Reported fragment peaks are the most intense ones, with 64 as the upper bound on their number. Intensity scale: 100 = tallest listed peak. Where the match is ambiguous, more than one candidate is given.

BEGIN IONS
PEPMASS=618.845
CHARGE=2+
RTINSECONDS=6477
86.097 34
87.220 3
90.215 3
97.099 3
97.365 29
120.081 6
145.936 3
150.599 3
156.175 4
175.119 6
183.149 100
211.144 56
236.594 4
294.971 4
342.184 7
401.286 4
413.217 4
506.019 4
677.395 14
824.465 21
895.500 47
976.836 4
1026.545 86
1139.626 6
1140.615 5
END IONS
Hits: {"PIMAFFELIR": "99%"}
Modifications: none; Share of listed intensity explained: 85%; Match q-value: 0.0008; Source protein: 3-methylmercaptopropionyl-CoA dehydrogenase (Pden_2868, A1B608); Measured neutral mass: 1235.675 Da
Peak annotations: 86.097 is imm(L/I), 120.081 is imm(F), 175.119 is y1, 183.149 is a2, 211.144 is b2, 342.184 is b3, 401.286 is y3, 413.217 is b4, 677.395 is y5, 824.465 is y6, 895.500 is y7, 1026.545 is y8, 1139.626 is y9

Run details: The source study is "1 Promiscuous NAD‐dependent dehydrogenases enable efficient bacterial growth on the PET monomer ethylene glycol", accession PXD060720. Sample source (organism): Paracoccus denitrificans SD1. Sample details: material: cells. Digestion was done with trypsin. The peptide ions were fragmented by HCD; the mass spectrometer was Orbitrap Exploris 480.